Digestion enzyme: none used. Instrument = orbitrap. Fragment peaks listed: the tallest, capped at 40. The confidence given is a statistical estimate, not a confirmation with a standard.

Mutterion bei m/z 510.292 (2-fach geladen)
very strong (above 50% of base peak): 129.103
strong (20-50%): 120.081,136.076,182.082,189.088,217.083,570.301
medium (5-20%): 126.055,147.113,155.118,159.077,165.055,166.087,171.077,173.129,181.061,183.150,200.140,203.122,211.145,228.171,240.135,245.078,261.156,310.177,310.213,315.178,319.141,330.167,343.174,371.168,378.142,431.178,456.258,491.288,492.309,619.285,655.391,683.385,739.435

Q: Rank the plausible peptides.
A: SELAKPIVY
Reliability: high
Other contenders: none

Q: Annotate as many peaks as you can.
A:
136.076  Imm-Y
217.083  b2
182.082  y1
189.088  a2
739.435  b7
310.213  PIV internal
491.288  y4
330.167  b3

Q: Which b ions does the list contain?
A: b2, b3 and b7.

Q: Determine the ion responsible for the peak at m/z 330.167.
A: The ion at m/z 330.167 is b3, corresponding to the first 3 residues (SEL), charge 1+.